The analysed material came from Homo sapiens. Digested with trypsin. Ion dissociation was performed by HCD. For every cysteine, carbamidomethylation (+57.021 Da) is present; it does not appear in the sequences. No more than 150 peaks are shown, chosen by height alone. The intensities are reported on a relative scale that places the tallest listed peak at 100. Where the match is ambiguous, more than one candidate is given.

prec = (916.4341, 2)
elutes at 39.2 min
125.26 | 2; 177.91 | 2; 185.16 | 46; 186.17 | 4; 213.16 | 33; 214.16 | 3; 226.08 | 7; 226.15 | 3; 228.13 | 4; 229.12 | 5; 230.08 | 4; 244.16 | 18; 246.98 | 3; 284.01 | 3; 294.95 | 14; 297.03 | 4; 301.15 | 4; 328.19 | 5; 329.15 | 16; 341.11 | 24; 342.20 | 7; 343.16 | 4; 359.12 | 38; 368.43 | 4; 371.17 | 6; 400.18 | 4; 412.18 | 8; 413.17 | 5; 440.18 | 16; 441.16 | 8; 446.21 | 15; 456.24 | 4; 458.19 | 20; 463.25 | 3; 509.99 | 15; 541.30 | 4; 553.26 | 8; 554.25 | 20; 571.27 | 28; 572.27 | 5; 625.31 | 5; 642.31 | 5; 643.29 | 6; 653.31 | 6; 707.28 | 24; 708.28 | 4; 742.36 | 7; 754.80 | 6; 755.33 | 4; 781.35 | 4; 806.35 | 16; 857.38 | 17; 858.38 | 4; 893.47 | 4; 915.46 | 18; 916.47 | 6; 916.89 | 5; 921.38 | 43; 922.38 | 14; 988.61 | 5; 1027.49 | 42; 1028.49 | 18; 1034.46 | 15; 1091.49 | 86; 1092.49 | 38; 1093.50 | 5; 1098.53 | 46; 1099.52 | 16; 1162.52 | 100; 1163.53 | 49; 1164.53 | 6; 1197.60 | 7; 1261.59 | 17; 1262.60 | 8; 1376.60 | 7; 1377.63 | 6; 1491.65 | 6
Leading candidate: LVENDVAGIDVN(+0.98)MGCPK
Probability correct: 99%
Calculated mass: 1830.8492 Da
Source protein: tRNA-dihydrouridine(20) synthase [NAD(P)+]-like (DUS2, Q9NX74)
Organism: Homo sapiens
Stretches of unproven order: L1-V2, N12-C15, P16-K17
Ions assigned: 185.16 = a2, 186.17 = a2 iso1, 213.16 = b2, 214.16 = b2 iso1, 226.15 = y2-H2O, 228.13 = internal VAG, 229.12 = internal VE, 230.08 = internal ND, 244.16 = y2, 328.19 = internal IDV, 329.15 = internal NDV, 341.11 = internal END-H2O, 342.20 = b3, 343.16 = internal VEN, 359.12 = internal END, 400.18 = internal NDVA, 456.24 = b4, 458.19 = internal VEND, 553.26 = b5-H2O, 554.25 = b5-NH3, 571.27 = b5, 572.27 = b5 iso1, 653.31 = b6-NH3, 707.28 = y6, 708.28 = y6 iso1, 806.35 = y7, 893.47 = b9-H2O, 921.38 = y8, 922.38 = y8 iso1, 1034.46 = y9, 1091.49 = y10, 1092.49 = y10 iso1, 1162.52 = y11, 1163.53 = y11 iso1, 1164.53 = y11 iso2, 1261.59 = y12, 1262.60 = y12 iso1, 1376.60 = y13